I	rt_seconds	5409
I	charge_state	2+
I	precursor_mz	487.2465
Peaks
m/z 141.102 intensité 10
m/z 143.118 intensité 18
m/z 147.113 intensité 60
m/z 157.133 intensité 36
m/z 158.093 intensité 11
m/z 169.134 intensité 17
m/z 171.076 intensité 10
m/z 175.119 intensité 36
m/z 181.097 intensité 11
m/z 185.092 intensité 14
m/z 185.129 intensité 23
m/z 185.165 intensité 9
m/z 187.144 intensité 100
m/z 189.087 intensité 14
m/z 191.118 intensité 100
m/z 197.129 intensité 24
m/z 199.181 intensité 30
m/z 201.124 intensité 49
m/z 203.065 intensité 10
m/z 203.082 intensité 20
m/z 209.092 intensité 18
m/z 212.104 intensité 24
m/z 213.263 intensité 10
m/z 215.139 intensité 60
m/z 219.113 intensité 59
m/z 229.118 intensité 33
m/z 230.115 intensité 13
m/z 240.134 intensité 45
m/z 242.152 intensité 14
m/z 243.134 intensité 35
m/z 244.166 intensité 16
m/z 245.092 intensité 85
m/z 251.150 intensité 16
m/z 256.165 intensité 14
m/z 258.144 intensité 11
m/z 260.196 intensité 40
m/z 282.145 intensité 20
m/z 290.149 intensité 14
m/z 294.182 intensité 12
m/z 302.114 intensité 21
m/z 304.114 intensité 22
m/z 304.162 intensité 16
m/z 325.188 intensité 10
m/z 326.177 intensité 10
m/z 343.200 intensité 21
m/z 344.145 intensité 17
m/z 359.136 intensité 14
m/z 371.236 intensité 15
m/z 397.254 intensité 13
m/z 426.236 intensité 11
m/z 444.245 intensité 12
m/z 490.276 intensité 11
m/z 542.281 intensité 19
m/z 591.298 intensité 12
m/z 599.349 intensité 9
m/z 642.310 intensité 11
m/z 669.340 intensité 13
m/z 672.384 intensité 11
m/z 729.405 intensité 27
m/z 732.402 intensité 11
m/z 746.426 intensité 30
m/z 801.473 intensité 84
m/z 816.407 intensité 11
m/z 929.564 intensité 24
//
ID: FD[Dehydrated]GGAFHLK
Posterior probability: 90%
Formula: C47H64N12O11
Monoisotopic mass: 972.4818 Da
Observed mass: 972.478 Da
Order not fixed by the main ion series: F1-D2, A5-F6
Peak annotations: y1 (147.113); b2 (245.092); y2 (260.196); b3 (302.114); b4 (359.136); y3 (397.254); y6 (672.384); y7 (729.405)

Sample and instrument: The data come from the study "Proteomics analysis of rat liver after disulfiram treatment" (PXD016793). Species of origin: Rattus norvegicus. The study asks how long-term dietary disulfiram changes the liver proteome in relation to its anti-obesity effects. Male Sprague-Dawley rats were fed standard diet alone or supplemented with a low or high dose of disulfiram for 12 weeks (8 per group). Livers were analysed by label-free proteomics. Sample details: strain: Sprague-Dawley; material: liver; treatment: disulfiram; dose: 100 mg/kg body weight; medium: standard diet; time: 12 weeks. Digestion enzyme: trypsin. Spectra were acquired by HCD fragmentation; the instrument was Q Exactive.